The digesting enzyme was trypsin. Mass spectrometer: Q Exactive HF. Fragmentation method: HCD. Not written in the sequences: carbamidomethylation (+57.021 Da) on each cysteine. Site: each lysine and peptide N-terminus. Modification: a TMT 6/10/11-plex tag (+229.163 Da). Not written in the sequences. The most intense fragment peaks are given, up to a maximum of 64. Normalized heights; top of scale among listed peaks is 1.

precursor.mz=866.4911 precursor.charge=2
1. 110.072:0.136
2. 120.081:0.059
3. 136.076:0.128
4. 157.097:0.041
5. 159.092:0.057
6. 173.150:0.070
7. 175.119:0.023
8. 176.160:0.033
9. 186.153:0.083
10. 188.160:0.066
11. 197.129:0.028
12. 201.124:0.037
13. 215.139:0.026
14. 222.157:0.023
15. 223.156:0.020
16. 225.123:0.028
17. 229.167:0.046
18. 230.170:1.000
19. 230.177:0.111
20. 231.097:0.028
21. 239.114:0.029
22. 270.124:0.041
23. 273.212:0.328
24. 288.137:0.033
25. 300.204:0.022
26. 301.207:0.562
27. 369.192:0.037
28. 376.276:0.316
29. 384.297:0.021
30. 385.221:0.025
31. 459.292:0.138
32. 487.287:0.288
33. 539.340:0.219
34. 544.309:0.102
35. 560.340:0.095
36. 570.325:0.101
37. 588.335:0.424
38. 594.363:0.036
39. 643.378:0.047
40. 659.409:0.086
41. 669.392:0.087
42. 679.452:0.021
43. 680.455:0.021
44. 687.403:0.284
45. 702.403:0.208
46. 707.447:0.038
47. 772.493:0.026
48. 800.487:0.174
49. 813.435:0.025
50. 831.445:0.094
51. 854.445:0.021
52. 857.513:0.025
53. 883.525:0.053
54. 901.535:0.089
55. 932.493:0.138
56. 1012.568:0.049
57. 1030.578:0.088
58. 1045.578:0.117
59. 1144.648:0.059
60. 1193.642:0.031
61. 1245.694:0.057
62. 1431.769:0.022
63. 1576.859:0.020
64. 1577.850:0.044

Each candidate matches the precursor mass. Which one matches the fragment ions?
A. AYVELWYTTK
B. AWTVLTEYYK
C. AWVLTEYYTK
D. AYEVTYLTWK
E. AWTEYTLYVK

Choice B, AWTVLTEYYK.

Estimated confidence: secure
Peak annotations:
Imm-Y 136.076
Imm-W 159.092
internal LT-H2O 197.129
internal TV 201.124
internal LT 215.139
cleaved tag 230.170
internal TE 231.097
internal WT-H2O 270.124
a1 273.212
internal WT 288.137
b1 301.207
y1 376.276
a2 459.292
b2 487.287
y2 539.340
a3 560.340
b3-H2O 570.325
b3 588.335
a4 659.409
b4-H2O 669.392
b4 687.403
y3 702.403
a5 772.493
b5 800.487
y4-H2O 813.435
y4 831.445
b6-H2O 883.525
b6 901.535
y5 932.493
b7-H2O 1012.568
b7 1030.578
y6 1045.578
y7 1144.648
b8 1193.642
y8 1245.694
y9 1431.769